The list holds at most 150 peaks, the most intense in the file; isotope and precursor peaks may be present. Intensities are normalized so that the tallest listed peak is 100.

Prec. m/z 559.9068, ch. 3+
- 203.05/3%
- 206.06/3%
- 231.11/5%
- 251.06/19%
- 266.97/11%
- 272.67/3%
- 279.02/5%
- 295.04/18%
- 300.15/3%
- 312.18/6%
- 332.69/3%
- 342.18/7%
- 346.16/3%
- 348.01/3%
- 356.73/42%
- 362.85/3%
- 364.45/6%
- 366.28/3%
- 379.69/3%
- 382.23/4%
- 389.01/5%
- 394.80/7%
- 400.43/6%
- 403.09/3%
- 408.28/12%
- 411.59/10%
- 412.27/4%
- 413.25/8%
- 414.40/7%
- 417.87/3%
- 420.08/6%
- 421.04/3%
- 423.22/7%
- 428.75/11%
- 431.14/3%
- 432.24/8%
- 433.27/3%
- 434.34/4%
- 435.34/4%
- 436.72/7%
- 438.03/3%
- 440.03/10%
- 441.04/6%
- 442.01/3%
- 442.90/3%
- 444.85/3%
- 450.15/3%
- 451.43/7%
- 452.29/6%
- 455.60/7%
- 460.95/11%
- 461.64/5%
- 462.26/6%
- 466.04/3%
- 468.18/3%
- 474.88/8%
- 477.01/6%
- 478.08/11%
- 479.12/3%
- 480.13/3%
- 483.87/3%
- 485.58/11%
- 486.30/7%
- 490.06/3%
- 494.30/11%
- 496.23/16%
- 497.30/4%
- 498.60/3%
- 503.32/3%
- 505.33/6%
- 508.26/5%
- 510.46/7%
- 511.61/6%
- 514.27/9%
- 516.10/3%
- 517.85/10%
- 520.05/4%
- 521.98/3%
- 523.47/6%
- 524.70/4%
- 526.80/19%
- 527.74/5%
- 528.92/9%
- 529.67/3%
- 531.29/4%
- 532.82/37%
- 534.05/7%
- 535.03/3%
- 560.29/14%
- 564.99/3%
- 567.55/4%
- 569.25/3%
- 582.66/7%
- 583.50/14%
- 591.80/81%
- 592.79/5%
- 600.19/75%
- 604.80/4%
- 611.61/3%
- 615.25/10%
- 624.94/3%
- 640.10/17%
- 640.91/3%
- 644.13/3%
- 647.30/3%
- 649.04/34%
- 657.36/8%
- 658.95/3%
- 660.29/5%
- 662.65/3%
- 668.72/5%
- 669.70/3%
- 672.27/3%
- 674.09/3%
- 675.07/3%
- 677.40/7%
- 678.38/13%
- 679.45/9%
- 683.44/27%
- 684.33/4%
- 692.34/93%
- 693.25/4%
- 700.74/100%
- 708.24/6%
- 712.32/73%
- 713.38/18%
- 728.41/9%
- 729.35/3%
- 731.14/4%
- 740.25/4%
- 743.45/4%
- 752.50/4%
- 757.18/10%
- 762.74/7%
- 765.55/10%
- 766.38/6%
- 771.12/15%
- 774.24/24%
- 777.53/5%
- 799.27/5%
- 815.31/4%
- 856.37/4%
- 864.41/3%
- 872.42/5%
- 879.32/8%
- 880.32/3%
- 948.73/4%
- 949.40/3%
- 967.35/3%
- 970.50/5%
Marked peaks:
m/z 312.18: y2
m/z 413.25: y3
m/z 615.25: y5
m/z 712.32: y6
m/z 856.37: y8
m/z 428.75: y8²⁺
m/z 970.50: y9
m/z 485.58: y9²⁺
m/z 591.80: y11²⁺
m/z 649.04: y12²⁺
m/z 692.34: y13²⁺
m/z 295.04: b2
m/z 496.23: b4
m/z 708.24: b6
m/z 411.59: b7²⁺
m/z 879.32: b8
m/z 440.03: b8²⁺
m/z 478.08: b4-H2O
m/z 356.73: y6²⁺ or y10-H2O³⁺
m/z 497.30: b4+i
m/z 713.38: y6+i
m/z 880.32: b8+i
Candidate: M(ox)FSNPDNGSPAMTHR
How sure: secure, 99%
Modified residues: oxidation on M1
Precursor error: -2.9 ppm
Share of listed intensity explained: 34%
Backbone bonds with an ion: 10 of 14
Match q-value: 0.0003
Measured neutral mass: 1676.699 Da
Residues whose order the peaks leave open: M1-F2, P5-D6, A11-M12, H14-R15

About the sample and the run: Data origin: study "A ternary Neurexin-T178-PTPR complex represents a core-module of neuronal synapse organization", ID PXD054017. Species listed for the study: Mus musculus and Rattus norvegicus. Proteins were proteolysed with trypsin. Ion dissociation was performed by CID. Fragment tolerance: 0.5 m/z.